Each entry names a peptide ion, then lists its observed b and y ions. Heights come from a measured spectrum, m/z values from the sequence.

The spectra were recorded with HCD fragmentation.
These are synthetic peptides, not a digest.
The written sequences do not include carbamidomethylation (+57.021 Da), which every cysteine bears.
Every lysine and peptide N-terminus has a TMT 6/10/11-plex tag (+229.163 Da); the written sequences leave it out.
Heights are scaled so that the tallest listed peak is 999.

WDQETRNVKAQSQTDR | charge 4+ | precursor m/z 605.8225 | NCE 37
{175.119, 959} = y1+
{290.146, 30} = y2+
{391.194, 40} = y3+
{416.250, 100} = b1+
{511.288, 10} = y11+++
{519.252, 30} = y4+
{523.267, 70} = b6++
{531.276, 829} = b2+
{539.303, 100} = b9+++
{544.971, 999} = y12+++
{562.982, 40} = b10+++
{580.288, 40} = b7++
{581.823, 160} = y8++
{629.823, 20} = b8++
{630.671, 809} = y14+++
{634.679, 70} = b12+++
{659.335, 190} = b3+
{677.365, 80} = b13+++
{688.378, 210} = y10++
{711.048, 30} = b14+++
{734.343, 50} = y6+
{749.390, 679} = b15+++
{788.378, 360} = b4+
{805.380, 80} = y7+
{808.451, 90} = b9++
{816.953, 30} = y12++
{889.425, 30} = b5+
{1045.526, 90} = b6+

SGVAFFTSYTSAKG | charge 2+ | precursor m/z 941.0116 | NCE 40
{317.202, 300} = b1+
{374.224, 779} = b2+
{433.297, 360} = y2+
{473.292, 999} = b3+
{504.334, 240} = y3+
{544.329, 989} = b4+
{591.366, 270} = y4+
{691.398, 559} = b5+
{692.414, 430} = y5+
{838.466, 220} = b6+
{855.477, 90} = y6+
{939.514, 120} = b7+
{942.509, 90} = y7+
{1026.546, 80} = b8+
{1043.557, 110} = y8+
{1189.609, 30} = b9+
{1190.625, 80} = y9+
{1290.657, 20} = b10+

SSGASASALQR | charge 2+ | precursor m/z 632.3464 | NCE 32
{175.119, 999} = y1+
{303.178, 110} = y2+
{317.202, 330} = b1+
{404.234, 160} = b2+
{532.293, 220} = b4+
{574.331, 110} = y5+
{619.325, 170} = b5+
{645.368, 90} = y6+
{690.362, 200} = b6+
{732.400, 190} = y7+
{777.394, 270} = b7+
{848.431, 849} = b8+
{860.458, 250} = y9+
{947.490, 380} = y10+
{961.515, 679} = b9+
{1089.574, 480} = b10+

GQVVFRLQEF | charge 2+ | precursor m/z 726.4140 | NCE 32
{166.086, 156} = y1+
{287.192, 125} = b1+
{295.129, 31} = y2+
{415.250, 234} = b2+
{423.187, 31} = y3+
{458.782, 312} = b6++
{514.319, 375} = b3+
{515.324, 125} = b7++
{579.353, 390} = b8++
{613.387, 702} = b4+
{643.875, 999} = b9++
{692.373, 78} = y5+
{760.456, 281} = b5+
{839.441, 172} = y6+
{916.557, 31} = b6+
{938.509, 219} = y7+
{1029.641, 47} = b7+
{1037.578, 187} = y8+
{1165.636, 125} = y9+
{1286.742, 31} = b9+

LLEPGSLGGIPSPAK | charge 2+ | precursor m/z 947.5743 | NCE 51
{343.254, 999} = b1+
{376.276, 270} = y1+
{447.313, 70} = y2+
{456.338, 340} = b2+
{544.366, 230} = y3+
{585.381, 240} = b3+
{631.398, 70} = y4+
{682.434, 20} = b4+
{728.450, 50} = y5+
{739.455, 30} = b5+
{826.487, 30} = b6+
{996.593, 10} = b8+
{1053.614, 10} = b9+

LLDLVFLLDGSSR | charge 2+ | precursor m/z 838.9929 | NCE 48
{175.119, 390} = y1+
{262.151, 80} = y2+
{343.254, 450} = b1+
{349.183, 30} = y3+
{406.204, 779} = y4+
{456.338, 150} = b2+
{521.231, 30} = y5+
{571.365, 999} = b3+
{634.315, 20} = y6+
{684.449, 340} = b4+
{747.400, 20} = y7+
{783.518, 170} = b5+
{894.468, 20} = y8+
{930.586, 40} = b6+
{1106.620, 30} = y10+

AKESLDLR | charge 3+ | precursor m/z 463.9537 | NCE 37
{175.119, 220} = y1+
{288.203, 999} = y2+
{301.207, 30} = b1+
{329.736, 20} = b2++
{394.258, 60} = b3++
{437.774, 100} = b4++
{494.316, 50} = b5++
{545.327, 10} = y7++
{551.829, 839} = b6++
{603.346, 20} = y5+
{608.371, 30} = b7++

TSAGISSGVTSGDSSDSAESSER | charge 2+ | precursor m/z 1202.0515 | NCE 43
{175.119, 589} = y1+
{304.162, 80} = y2+
{331.218, 330} = b1+
{391.194, 90} = y3+
{418.250, 509} = b2+
{478.226, 430} = y4+
{489.287, 430} = b3+
{546.308, 999} = b4+
{659.393, 280} = b5+
{678.305, 90} = y6+
{746.425, 190} = b6+
{765.337, 909} = y7+
{833.457, 120} = b7+
{890.478, 280} = b8+
{989.547, 110} = b9+
{1054.428, 440} = y10+
{1169.455, 60} = y11+

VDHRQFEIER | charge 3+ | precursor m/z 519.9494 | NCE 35
{175.119, 140} = y1+
{329.239, 30} = b1+
{369.216, 20} = b4++
{417.246, 40} = y3+
{444.266, 599} = b2+
{489.262, 20} = y7++
{546.288, 20} = y4+
{557.791, 999} = y8++
{571.301, 70} = b7++
{581.324, 10} = b3+
{627.843, 20} = b8++
{692.365, 50} = b9++
{693.357, 50} = y5+
{821.415, 50} = y6+

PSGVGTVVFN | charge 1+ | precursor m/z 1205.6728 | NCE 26
{280.129, 10} = y2+
{414.255, 140} = b2+
{471.276, 90} = b3+
{570.345, 450} = b4+
{627.366, 120} = b5+
{728.414, 360} = b6+
{792.425, 20} = y8+
{827.482, 839} = b7+
{926.551, 999} = b8+
{1073.619, 699} = b9+

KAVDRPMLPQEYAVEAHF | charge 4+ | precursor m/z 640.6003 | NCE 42
{166.086, 90} = y1+
{294.218, 70} = b1++
{303.145, 500} = y2+
{329.736, 50} = b2++
{374.182, 90} = y3+
{379.270, 40} = b3++
{419.590, 40} = b7+++
{436.784, 210} = b4++
{457.285, 120} = b8+++
{489.635, 160} = b9+++
{503.225, 30} = y4+
{514.834, 50} = b5++
{532.322, 500} = b10+++
{575.336, 999} = b11+++
{587.428, 80} = b1+
{602.293, 30} = y5+
{628.881, 90} = b7++
{629.690, 270} = b12+++
{653.369, 60} = b13+++
{658.465, 20} = b2+
{685.423, 180} = b8++
{733.950, 40} = b9++
{757.534, 20} = b3+
{797.979, 200} = b10++
{862.500, 639} = b11++
{872.561, 100} = b4+
{944.032, 220} = b12++
{979.550, 120} = b13++

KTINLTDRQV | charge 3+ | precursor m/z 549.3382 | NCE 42
{118.086, 70} = y1+
{246.145, 40} = y2+
{294.218, 250} = b1++
{344.742, 490} = b2++
{401.284, 310} = b3++
{402.246, 589} = y3+
{458.305, 999} = b4++
{514.847, 270} = b5++
{517.273, 60} = y4+
{565.371, 140} = b6++
{587.428, 60} = b1+
{618.321, 120} = y5+
{622.884, 410} = b7++
{688.476, 20} = b2+
{700.935, 30} = b8++
{731.405, 80} = y6+
{801.560, 10} = b3+
{845.448, 130} = y7+
{915.603, 30} = b4+
{958.532, 50} = y8+
{1059.579, 80} = y9+
{1244.761, 20} = b7+